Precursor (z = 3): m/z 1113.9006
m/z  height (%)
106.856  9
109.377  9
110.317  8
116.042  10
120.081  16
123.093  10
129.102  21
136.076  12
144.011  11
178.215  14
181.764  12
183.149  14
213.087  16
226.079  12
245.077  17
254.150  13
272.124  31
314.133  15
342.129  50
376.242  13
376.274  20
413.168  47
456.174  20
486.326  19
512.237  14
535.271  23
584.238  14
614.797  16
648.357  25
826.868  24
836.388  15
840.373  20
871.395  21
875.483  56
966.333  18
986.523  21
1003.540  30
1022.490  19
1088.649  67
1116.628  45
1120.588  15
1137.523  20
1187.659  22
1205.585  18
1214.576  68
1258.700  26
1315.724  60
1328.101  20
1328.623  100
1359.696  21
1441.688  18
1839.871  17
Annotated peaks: no ion series assigned
Suggested sequence: none found

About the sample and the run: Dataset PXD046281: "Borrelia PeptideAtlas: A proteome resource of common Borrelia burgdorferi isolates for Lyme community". The sample under study is from Borreliella burgdorferi. Sample conditions: run type: fraction series; strain: B31-5A4; extract: total proteome, high pH reversed-phase fractionation; fraction: fraction 5.